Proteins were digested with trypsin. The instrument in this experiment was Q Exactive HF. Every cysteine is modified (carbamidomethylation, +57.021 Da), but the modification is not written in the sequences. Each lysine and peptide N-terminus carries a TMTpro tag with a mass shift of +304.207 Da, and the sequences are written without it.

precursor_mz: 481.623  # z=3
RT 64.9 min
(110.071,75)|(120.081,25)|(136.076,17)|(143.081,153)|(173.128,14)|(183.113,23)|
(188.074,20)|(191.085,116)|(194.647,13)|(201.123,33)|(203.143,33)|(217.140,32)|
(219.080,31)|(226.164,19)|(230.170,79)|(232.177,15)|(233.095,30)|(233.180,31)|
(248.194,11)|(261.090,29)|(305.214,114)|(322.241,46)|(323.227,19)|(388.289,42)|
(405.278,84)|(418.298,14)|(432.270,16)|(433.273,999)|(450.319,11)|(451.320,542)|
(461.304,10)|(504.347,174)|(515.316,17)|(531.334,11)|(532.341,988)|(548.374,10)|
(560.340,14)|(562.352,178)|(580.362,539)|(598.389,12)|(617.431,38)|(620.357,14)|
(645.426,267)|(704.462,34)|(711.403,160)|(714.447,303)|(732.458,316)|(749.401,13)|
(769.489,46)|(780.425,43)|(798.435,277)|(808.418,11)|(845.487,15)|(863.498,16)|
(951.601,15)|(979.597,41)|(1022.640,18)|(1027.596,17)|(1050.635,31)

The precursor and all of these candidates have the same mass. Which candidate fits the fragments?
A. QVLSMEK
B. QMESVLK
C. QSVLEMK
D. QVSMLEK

Choose A, QVLSMEK.

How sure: firm
Fragment matches:
LS-CO internal 173.128
LS-H2O internal 183.113
SM-CO internal 191.085
LS internal 201.123
SM internal 219.080
y1++ 226.164
ME-CO internal 233.095
ME internal 261.090
whole tag 305.214
a1 405.278
b1 433.273
y1 451.320
a2 504.347
b2-NH3 515.316
b2 532.341
y2-H2O 562.352
y2 580.362
a3 617.431
b3 645.426
a4 704.462
y3 711.403
b4-H2O 714.447
b4 732.458
y4-H2O 780.425
y4 798.435
b5-H2O 845.487
b5 863.498